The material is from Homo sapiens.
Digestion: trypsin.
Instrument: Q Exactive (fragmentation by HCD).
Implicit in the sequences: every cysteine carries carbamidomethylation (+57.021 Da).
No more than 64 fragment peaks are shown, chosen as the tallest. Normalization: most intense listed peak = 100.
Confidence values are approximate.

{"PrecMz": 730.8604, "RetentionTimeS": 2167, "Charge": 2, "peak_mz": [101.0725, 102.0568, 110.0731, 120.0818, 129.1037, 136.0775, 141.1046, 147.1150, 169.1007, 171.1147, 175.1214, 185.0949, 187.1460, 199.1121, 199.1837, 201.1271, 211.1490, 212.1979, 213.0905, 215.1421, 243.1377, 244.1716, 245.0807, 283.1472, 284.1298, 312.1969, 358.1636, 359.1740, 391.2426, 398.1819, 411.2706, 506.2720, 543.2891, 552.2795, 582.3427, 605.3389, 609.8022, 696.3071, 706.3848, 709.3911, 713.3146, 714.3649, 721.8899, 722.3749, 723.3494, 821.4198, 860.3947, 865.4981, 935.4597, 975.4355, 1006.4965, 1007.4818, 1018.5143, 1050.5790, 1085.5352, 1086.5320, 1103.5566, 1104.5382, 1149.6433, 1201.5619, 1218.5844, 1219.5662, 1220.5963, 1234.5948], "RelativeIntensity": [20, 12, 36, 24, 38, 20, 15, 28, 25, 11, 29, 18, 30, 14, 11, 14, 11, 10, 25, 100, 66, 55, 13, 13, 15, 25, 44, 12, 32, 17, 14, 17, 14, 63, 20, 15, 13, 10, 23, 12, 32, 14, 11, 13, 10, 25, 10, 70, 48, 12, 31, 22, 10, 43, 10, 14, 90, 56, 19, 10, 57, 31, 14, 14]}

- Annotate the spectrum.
  y(1) +K = 147.1150, y(2) +P = 244.1716, y(3) +F = 391.2426, y(4) +D = 506.2720, y(5) +V = 605.3389, y(6) +T = 706.3848, y(7) +D = 821.4198, y(8) +N = 935.4597, y(9) +A = 1006.4965, y(10) +P = 1103.5566, y(10)^2+ = 552.2795, y(11) +D = 1218.5844, y(11)^2+ = 609.8022, b(2) +IE = 243.1377, b(3) +D = 358.1636, y(1)-H2O = 129.1037, y(10)-H2O = 1085.5352, y(10)-NH3 = 1086.5320, y(11)-NH3 = 1201.5619, a(2) = 215.1421, int(DPA) = 284.1298, E immonium = 102.0568, F immonium = 120.0818

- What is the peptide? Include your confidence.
  IEDPANDTVDFPK (secure)

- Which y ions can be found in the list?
  y1, y2, y3, y4, y5, y6, y7, y8, y9, y10 and y11.

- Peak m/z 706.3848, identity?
  What appears at m/z 706.3848 is y(6), namely the last 6 residues (TVDFPK), charge 1+.